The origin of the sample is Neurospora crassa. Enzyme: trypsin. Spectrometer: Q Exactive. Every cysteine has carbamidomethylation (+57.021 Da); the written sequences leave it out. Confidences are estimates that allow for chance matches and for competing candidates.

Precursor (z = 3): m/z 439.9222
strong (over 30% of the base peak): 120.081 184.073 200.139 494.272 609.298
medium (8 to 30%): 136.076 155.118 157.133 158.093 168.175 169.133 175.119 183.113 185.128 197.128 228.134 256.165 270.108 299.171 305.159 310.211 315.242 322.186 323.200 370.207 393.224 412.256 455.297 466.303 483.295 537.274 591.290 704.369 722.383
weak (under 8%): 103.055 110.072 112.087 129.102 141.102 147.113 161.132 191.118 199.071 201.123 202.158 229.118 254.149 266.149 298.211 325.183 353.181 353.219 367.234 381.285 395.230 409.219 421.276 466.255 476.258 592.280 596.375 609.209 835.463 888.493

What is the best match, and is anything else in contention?
1. NIALALLDTAFR [0.99]

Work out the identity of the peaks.
112.09 Imm-R-NH3; 120.08 Imm-F; 157.13 int(IA-CO); 158.09 y1-NH3; 175.12 y1; 185.13 int(IA); 200.14 a2; 201.12 int(LD-CO); 228.13 b2; 229.12 int(LD); 256.17 int(ALA); 298.21 int(IAL); 299.17 b3; 322.19 y2; 353.18 y6-NH3++; 393.22 y3; 395.23 b4-NH3; 412.26 b4; 455.30 a5; 476.26 y4-H2O; 483.30 b5; 494.27 y4; 591.29 y5-H2O; 596.38 b6; 609.30 y5; 704.37 y6-H2O; 722.38 y6; 835.46 y7; 888.49 y8-H2O

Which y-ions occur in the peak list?
y1, y2, y3, y4, y5, y6 and y7.